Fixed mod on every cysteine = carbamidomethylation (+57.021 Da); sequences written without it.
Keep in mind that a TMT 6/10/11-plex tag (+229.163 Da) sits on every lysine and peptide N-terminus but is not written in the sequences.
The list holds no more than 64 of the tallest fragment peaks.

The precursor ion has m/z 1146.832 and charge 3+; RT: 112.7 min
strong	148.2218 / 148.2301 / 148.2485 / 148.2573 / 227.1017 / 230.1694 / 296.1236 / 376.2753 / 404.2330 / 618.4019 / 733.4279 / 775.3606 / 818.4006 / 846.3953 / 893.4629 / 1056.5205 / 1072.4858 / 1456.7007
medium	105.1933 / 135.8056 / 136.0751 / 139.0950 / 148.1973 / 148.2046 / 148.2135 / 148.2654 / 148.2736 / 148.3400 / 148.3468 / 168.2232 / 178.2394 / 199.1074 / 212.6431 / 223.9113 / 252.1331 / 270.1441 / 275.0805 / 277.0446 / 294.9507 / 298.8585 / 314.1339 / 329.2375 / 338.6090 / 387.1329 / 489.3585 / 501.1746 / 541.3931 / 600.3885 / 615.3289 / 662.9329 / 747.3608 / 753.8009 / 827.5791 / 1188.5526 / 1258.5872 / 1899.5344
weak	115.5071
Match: SSPNCAPECNCPESYPTAMYCDELK - 0.99
Theoretical neutral mass: 3437.4748 Da; Explained intensity: 65%; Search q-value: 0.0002; Source protein: Lumican (LUM, A0ABI7X631); Observed mass: 3437.474 Da; Order not fixed by the main ion series: S1-S2, P3-N4, P7-E8, C9-Y15, P16-T17, A18-M19
Fragment annotation:
Imm-Y 136.0751
internal-PT 199.1074
internal-PE 227.1017
tag ion 230.1694
internal-PTA-H2O 252.1331
internal-PTA 270.1441
internal-NC 275.0805
internal-PES-H2O 296.1236
internal-PES 314.1339
y1 376.2753
internal-PEC 387.1329
b2 404.2330
y2 489.3585
internal-PECN 501.1746
y3-H2O 600.3885
b4 615.3289
y3 618.4019
y4 733.4279
a5 747.3608
b5 775.3606
a6 818.4006
b6 846.3953
y5 893.4629
y6 1056.5205
b8 1072.4858
y8 1258.5872
y10 1456.7007

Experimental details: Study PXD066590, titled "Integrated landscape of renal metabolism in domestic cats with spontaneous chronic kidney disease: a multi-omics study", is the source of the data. The biological source of the sample is Felis catus. Experimental condition: material: kidney cortex. Digestion enzyme: trypsin. Recorded on Orbitrap Fusion Lumos.